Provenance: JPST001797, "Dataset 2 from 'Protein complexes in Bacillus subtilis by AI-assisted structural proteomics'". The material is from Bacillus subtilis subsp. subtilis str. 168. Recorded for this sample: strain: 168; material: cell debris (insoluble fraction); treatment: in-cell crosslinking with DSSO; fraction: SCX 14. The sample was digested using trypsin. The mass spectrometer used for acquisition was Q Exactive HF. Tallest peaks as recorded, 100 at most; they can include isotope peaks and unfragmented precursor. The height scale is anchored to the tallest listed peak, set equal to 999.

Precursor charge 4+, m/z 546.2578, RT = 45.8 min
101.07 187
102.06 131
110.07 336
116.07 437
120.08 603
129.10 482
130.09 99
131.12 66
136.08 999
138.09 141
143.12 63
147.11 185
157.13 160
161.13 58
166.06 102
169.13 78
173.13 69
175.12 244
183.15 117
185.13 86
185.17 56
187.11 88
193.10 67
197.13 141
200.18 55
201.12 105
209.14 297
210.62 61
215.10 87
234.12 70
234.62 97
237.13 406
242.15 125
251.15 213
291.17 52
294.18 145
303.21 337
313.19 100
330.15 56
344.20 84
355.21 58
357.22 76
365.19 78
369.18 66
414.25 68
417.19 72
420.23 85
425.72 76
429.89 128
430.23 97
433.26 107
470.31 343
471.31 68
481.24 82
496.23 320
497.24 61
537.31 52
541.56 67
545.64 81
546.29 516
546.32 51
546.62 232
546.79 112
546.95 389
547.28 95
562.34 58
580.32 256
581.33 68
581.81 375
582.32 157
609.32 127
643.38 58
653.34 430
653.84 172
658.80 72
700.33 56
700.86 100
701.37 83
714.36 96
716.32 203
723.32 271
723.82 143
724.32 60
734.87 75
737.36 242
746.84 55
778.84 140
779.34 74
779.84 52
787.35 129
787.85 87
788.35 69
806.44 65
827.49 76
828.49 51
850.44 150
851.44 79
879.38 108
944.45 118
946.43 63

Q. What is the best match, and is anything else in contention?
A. IHGGMIQEDRFDVM[+15.9949]NEFK (prob. 99%)

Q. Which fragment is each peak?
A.
imm F 120.08
y1-H2O 129.10
imm H 110.07
b5 496.23
y11^2 723.32
b2 251.15
imm Q 101.07
y1 147.11
y2 294.18
y11^2 M+1 723.82
y12-NH3^2 778.84
imm E 102.06
y12^2 787.35
b6 609.32
y1-NH3 130.09
y12^2 M+1 787.85
b4 365.19
y12-NH3^2 M+1 779.34
y10^2 658.80
y12^2 M+2 788.35
b5 M+1 497.24
y11^2 M+2 724.32
b12^2 700.33
y12-NH3^2 M+2 779.84